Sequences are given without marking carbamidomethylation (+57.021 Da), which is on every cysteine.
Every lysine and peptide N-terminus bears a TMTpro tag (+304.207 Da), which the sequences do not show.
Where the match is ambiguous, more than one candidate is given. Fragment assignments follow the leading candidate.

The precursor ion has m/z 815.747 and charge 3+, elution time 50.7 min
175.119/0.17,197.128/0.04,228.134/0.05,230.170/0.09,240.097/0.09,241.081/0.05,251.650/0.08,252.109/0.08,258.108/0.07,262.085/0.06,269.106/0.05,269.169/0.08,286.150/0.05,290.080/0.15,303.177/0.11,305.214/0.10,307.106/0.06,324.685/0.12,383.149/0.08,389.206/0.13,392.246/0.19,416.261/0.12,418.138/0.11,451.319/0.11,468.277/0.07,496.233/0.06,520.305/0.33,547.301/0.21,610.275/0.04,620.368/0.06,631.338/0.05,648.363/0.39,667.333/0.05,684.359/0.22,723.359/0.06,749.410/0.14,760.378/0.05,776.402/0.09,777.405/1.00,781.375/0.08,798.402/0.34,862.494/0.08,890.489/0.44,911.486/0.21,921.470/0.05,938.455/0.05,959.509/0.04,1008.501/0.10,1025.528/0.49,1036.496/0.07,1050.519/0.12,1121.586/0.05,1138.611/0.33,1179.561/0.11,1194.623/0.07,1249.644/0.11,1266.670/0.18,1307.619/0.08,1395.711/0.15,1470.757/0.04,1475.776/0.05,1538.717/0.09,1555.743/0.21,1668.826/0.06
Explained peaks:
y1+ +R 175.119
y2+ +Q 303.177
y3+ +I 416.261
y4+ +M 547.301
y5+ +H 684.359
y6+ +N 798.402
y7+ +I 911.486
y8+ +N 1025.528
y9+ +L 1138.611
y10+ +Q 1266.670
y11+ +E 1395.711
y12+ +C 1555.743
y13+ +I 1668.826
b1+ +S 392.246
b2+ +Q 520.305
b3+ +Q 648.363
b4+ +E 777.405
b5+ +I 890.489
b6+ +C 1050.519
b7+ +E 1179.561
b8+ +Q 1307.619
y2-NH3+ 286.150
y5-NH3+ 667.333
y6-NH3+ 781.375
y8-NH3+ 1008.501
y9-NH3+ 1121.586
y10-NH3+ 1249.644
y12-NH3+ 1538.717
b3-NH3+ 631.338
b4-NH3+ 760.378
a3+ 620.368
a4+ 749.410
a5+ 862.494
LN internal 228.134
QE-H2O internal 240.097
NH internal 252.109
QE internal 258.108
CE-CO internal 262.085
HM internal 269.106
CE internal 290.080
NHM internal 383.149
CEQ internal 418.138
INHM internal 496.233
cleaved tag 305.214
Candidate sequences:
#1 SQQEICEQLNINHMIQR, probability 99%
Modifications: only the fixed ones
Theoretical neutral mass: 2444.2225 Da
From protein: Ubiquitin conjugation factor E4 A (UBE4A, Q14139)
Residues: 74-90
Protein's organism: Homo sapiens
Measured neutral mass: 2444.219 Da

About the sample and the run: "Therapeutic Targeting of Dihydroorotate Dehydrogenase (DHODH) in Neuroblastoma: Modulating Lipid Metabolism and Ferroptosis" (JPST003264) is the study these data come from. In terms of species, the sample is from Homo sapiens. The study tests whether the multi-kinase inhibitor Regorafenib acts through DHODH inhibition in neuroblastoma. Proteomes of SK-N-BE(2)C cells treated with Regorafenib or DMSO were compared with DHODH shRNA knockdown and LacZ control cells, three biological replicates each. All samples were multiplexed in one TMTpro 18-plex set and fractionated. Sample conditions: strain: SK-N-BE(2)C; material: cells; medium: DMEM with 10% fetal bovine serum; mixed conditions: Regorafenib vs DMSO vehicle, DHODH shRNA knockdown vs LacZ control; fraction: fraction 7. The protease here was trypsin. Setup: Orbitrap Fusion Lumos, HCD.